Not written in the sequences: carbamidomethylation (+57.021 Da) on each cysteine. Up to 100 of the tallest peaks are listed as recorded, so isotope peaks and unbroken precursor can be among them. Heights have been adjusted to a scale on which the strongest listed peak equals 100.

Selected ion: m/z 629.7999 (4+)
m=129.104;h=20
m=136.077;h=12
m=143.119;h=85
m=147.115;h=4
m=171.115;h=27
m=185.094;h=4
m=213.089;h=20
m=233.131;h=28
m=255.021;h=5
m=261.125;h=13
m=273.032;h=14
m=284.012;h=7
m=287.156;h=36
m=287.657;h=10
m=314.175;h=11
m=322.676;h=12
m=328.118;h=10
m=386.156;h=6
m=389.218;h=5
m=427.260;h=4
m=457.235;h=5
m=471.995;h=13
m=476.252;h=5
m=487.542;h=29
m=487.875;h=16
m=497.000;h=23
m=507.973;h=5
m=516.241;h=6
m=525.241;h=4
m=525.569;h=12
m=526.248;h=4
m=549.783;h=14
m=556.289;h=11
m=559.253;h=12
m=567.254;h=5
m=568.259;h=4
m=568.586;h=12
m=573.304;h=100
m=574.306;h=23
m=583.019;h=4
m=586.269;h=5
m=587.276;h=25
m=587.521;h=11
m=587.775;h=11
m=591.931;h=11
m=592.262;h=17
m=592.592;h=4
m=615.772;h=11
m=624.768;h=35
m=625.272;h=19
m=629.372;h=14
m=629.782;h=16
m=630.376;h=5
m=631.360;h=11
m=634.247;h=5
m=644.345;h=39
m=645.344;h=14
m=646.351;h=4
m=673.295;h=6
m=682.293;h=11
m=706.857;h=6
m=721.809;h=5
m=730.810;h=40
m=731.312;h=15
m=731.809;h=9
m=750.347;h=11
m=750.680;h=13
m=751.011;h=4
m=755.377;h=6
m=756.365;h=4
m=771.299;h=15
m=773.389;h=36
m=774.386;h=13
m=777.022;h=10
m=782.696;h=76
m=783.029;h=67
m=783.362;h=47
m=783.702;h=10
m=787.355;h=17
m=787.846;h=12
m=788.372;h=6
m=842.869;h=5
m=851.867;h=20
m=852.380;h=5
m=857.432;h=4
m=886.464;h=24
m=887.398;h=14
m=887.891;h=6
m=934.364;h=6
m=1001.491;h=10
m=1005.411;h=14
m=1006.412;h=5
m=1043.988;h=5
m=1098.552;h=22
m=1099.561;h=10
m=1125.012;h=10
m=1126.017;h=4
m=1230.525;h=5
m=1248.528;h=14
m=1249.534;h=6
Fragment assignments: y5+ at 573.304, a2+ at 143.119, y20+++ at 782.696, y20+++ 13C at 783.029, y20+++ 13C2 at 783.362, y6+ at 644.345, y7+ at 773.389, y5++ at 287.156, int. PY-CO at 233.131, b2+ at 171.115, y20++++ at 587.276, y8+ at 886.464, y5+ 13C at 574.306, y10+ at 1098.552, y1-H2O+ at 129.104, int. DP at 213.089, int. PYEEDH at 771.299, y6+ 13C at 645.344, y10++ at 549.783, int. PY at 261.125, y19+++ 13C at 750.680, y7+ 13C at 774.386, y6++ at 322.676, Imm-Y at 136.077, int. IEA at 314.175, y19+++ at 750.347, y5++ 13C at 287.657, y10+ 13C at 1099.561, y20+++ 13C3 at 783.702, y19++ at 1125.012, y9+ at 1001.491, int. DPD at 328.118, y7-H2O+ at 755.377, y13++ at 706.857, y4+ at 476.252, y3+ at 389.218, int. PS at 185.094, y1+ at 147.115, y6+ 13C2 at 646.351, y7-NH3+ at 756.365, y19+++ 13C2 at 751.011
Putative peptide: AVPYEEDHYAKDPDIEAPSNQK
Estimated probability: 99%
Alternative assignments: -
Elemental formula: C110H162N28O40
Monoisotopic mass: 2515.1503 Da
Bond coverage: 12 of 21
From protein: Sterile alpha motif domain-containing protein 7 (SAMD7, Q7Z3H4)
Taxon: Homo sapiens
Order not fixed by the main ion series: A1-V2, Y4-Y9, A10-D12, N20-Q21

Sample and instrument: The sample was prepared from Homo sapiens. Dissociation method: HCD.